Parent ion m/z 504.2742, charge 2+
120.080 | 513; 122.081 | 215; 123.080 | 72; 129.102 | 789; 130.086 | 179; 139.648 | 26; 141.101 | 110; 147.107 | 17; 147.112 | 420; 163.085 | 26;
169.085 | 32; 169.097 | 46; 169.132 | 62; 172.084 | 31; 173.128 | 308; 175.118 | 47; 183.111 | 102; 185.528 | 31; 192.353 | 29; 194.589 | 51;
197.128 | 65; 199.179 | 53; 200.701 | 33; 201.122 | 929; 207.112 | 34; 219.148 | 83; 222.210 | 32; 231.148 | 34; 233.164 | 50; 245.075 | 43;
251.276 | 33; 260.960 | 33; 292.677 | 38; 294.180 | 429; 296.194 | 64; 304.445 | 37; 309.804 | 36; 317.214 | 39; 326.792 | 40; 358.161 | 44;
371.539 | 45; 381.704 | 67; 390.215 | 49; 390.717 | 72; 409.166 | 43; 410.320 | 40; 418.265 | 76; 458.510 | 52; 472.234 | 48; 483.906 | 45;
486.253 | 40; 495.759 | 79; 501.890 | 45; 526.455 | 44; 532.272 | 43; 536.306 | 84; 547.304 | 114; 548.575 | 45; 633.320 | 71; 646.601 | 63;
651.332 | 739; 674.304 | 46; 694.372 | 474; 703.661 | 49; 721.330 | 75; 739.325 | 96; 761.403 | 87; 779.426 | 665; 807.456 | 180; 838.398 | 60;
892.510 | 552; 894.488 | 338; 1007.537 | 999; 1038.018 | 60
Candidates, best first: {"DLKDEIFK": "99%"}
Modified residues: none; Precursor error: +0.3 ppm; Share of listed intensity explained: 62%; Cleavages seen: 6 of 7; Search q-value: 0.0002; Observed mass: 1006.534 Da; Order taken from the database: E5-I6
Annotation: {"parent": 1007.537, "a2": 201.122, "y1-18": 129.102, "y5": 651.332, "y6": 779.426, "y7": 892.510, "imm F": 120.080, "y2": 294.180, "y1": 147.112, "y1-17": 130.086, "y4": 536.306, "parent-17^2": 495.759, "y5-18": 633.320, "y6-17^2": 381.704, "y6^2": 390.215, "b4": 472.234, "DEI internal": 358.161, "DE internal": 245.075, "LKDE internal": 486.253}

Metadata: Origin (species): Arabidopsis thaliana. Sample details: strain: Col-0; extract: anti-YFP co-immunoprecipitate. Digest: trypsin. For these measurements the instrument was Q Exactive. Fragment m/z values are singly charged equivalents where a charge could be assigned, and as recorded otherwise.